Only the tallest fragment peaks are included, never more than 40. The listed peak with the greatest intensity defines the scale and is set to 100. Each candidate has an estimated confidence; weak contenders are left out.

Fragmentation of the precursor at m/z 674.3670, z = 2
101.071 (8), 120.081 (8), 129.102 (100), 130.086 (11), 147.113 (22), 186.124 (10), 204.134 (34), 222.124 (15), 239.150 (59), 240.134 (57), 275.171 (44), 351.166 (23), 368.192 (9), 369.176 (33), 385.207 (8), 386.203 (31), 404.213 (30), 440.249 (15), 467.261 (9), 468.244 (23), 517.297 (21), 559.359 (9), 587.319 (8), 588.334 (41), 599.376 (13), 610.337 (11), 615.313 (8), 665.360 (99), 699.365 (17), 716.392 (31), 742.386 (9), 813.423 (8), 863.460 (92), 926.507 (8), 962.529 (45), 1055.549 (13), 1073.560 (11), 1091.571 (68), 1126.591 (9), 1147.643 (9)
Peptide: QKEVFQALEAGK
Estimated probability: 99%
Mods: none
Elemental formula: C60H98N16O19
Bonds covered: 11 of 11
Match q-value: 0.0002
Neutral mass: 1346.719 Da
Assignments: [(101.07, "a1+"), (120.08, "Imm-F"), (129.10, "y1-H2O+"), (130.09, "y1-NH3+"), (147.11, "y1+"), (186.12, "y2-H2O+"), (204.13, "y2+"), (239.15, "b2-H2O+"), (240.13, "b2-NH3+"), (275.17, "y3+"), (368.19, "b3-H2O+"), (369.18, "b3-NH3+"), (385.21, "internal ALEA"), (386.20, "b3+"), (404.21, "y4+"), (467.26, "b4-H2O+"), (468.24, "b4-NH3+"), (517.30, "y5+"), (588.33, "y6+"), (610.34, "y11++"), (615.31, "b5-NH3+"), (665.36, "parent-H2O++"), (699.37, "y7-NH3+"), (716.39, "y7+"), (742.39, "b6-H2O+"), (813.42, "b7-H2O+"), (863.46, "y8+"), (926.51, "b8-H2O+"), (962.53, "y9+"), (1055.55, "b9-H2O+"), (1073.56, "b9+"), (1091.57, "y10+"), (1126.59, "b10-H2O+")]

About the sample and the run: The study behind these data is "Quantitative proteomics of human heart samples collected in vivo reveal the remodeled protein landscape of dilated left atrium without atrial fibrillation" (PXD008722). Source organism: Homo sapiens. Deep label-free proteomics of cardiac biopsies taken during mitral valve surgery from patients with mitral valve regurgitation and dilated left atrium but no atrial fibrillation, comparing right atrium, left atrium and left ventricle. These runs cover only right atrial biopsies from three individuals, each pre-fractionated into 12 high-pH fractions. Digest: trypsin. Measured on Q Exactive (HCD).